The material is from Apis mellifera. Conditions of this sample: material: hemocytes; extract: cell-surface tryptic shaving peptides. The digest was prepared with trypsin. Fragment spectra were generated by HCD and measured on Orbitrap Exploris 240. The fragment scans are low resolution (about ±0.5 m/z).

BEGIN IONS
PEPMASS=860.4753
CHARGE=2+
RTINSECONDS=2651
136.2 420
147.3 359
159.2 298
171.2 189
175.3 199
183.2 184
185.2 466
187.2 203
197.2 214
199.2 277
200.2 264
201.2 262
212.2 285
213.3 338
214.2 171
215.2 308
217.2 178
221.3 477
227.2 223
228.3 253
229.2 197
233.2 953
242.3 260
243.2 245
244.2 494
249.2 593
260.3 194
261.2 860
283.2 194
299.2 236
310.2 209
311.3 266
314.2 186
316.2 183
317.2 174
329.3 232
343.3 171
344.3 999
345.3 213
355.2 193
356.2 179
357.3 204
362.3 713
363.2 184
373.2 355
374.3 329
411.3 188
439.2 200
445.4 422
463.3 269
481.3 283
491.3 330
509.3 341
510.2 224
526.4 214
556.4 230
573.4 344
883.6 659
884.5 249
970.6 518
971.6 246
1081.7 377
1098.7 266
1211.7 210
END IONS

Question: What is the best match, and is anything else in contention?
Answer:
* FLTFIQSPNVQANLK (99%)

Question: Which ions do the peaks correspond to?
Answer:
  147.3 y1
  260.3 y2
  445.4 y4
  573.4 y5
  883.6 y8
  970.6 y9
  1098.7 y10
  1211.7 y11
  261.2 b2
  362.3 b3
  509.3 b4
  242.3 y2-H2O
  357.3 y3-NH3
  556.4 y5-NH3
  344.3 b3-H2O
  491.3 b4-H2O
  233.2 a2
  481.3 a4
  363.2 b3 13C
  884.5 y8 13C
  971.6 y9 13C

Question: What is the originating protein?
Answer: Enoyl-CoA delta isomerase 1, mitochondrial (LOC552000, A0A7M7R9Y8), residues 255 to 269.

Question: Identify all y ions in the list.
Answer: y1, y2, y4, y5, y8, y9, y10 and y11.

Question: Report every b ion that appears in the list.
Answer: b2, b3 and b4.

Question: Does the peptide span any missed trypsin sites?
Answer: No missed cleavages.